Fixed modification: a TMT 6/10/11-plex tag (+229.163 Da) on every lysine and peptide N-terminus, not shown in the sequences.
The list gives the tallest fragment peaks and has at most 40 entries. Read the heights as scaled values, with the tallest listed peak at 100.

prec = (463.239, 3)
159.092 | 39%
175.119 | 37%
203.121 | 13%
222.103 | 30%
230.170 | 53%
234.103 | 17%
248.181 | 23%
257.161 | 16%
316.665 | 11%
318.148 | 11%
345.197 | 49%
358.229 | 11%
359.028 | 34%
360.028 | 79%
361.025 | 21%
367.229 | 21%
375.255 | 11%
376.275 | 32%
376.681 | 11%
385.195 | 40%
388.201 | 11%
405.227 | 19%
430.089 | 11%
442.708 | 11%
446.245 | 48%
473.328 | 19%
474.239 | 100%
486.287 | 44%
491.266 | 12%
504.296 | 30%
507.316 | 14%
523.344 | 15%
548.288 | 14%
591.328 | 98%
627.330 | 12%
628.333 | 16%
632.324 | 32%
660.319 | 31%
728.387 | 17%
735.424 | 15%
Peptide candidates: {"DEWHSVMVR": "99%"}
PTMs: only the fixed ones | Theoretical neutral mass: 1386.6917 Da | Explained intensity: 57% | Bonds covered: 7 of 8 | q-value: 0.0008 | Source protein: Axotactin (axo, M9PE65) | Observed mass: 1386.695 Da
Labelled peaks:
ion	m/z
y1	175.119
y3	405.227
y4	504.296
y5	591.328
y6	728.387
b1	345.197
b2	474.239
b3	660.319
b5^2	442.708
y2-NH3	257.161
y3-NH3	388.201
y4-H2O	486.287
a2	446.245
a3	632.324
SVM internal	318.148
Imm-W	159.092
tag ion	230.170

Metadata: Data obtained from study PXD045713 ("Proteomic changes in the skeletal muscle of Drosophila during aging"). Derived from Drosophila melanogaster. Sample details: run type: fraction series; strain: w1118; material: thorax (skeletal muscle), male; mixed conditions: age 1 week and 8 weeks; fraction: 13. Proteins were cut into peptides with trypsin. Measured on Orbitrap Fusion (HCD).